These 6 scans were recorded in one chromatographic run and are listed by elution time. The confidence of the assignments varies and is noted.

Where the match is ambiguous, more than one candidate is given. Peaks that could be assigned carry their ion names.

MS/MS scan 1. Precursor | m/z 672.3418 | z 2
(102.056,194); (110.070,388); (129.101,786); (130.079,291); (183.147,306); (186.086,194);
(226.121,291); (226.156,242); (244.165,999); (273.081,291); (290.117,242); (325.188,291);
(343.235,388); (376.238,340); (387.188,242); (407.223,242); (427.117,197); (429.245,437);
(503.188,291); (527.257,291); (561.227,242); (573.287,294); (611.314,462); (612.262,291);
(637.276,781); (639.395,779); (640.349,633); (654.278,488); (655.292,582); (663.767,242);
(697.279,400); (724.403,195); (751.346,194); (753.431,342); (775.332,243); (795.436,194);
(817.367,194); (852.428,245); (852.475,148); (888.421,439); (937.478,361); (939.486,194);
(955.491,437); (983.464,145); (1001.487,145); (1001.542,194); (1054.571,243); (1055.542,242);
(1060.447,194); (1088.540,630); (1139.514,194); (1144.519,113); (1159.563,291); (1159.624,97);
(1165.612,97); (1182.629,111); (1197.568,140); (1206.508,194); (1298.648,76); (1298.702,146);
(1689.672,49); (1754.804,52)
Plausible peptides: none found

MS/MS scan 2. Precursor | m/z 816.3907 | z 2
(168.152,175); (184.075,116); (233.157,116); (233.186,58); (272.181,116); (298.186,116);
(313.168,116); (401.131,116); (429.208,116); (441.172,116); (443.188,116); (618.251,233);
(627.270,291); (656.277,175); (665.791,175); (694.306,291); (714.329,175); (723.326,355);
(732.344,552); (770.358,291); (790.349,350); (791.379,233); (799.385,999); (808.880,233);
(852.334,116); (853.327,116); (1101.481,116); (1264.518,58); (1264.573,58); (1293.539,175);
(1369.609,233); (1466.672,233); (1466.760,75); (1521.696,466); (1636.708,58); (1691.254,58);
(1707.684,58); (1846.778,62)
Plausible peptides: unknown

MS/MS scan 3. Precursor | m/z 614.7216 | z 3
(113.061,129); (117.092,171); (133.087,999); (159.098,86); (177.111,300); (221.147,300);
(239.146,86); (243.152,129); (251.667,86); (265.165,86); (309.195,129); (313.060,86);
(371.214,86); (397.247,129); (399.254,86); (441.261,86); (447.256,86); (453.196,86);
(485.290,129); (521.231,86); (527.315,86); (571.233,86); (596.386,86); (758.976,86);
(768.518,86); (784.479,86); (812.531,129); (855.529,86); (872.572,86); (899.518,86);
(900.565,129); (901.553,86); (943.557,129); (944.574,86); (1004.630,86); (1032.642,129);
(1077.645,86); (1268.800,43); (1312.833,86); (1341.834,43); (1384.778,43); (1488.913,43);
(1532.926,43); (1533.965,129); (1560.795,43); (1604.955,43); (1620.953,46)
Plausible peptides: unidentified

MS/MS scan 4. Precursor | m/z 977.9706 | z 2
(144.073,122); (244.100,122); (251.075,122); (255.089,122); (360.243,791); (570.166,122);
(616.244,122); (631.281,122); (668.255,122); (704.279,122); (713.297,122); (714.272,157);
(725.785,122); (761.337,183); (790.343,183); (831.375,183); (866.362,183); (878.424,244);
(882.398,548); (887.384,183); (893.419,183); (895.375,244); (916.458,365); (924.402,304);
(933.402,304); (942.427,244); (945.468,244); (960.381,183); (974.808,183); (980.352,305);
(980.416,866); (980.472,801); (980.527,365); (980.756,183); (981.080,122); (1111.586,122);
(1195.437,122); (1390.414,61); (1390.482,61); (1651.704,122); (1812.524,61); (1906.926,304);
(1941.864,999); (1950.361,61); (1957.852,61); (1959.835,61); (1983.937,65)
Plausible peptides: no peptide assigned

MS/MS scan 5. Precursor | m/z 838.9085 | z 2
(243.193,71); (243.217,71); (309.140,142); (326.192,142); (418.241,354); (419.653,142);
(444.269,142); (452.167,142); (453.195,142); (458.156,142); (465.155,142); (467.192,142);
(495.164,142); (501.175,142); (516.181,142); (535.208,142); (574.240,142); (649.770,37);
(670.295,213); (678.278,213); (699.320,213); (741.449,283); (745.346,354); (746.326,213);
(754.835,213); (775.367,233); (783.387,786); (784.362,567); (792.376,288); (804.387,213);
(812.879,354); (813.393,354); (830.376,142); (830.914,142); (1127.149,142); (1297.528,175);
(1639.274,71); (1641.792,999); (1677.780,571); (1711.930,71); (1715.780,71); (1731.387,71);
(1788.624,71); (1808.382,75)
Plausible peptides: no confident match

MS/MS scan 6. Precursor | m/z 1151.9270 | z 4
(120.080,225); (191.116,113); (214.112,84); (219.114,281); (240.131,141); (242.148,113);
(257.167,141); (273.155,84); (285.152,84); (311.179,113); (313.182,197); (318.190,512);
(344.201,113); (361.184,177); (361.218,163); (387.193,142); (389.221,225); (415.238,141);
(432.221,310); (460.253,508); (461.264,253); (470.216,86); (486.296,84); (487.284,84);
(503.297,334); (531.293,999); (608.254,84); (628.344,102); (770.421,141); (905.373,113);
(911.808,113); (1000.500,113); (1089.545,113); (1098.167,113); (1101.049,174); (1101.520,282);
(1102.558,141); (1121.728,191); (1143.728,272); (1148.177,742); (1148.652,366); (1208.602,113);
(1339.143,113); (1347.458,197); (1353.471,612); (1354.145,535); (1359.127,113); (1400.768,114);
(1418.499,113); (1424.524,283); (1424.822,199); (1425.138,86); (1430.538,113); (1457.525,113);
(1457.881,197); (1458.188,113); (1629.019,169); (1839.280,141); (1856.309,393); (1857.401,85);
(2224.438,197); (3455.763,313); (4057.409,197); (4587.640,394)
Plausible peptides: unassigned

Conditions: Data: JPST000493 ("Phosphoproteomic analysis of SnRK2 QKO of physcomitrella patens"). Sample conditions: organism: Physcomitrella patens. Protease for the digest: trypsin. Instrument | TripleTOF 5600.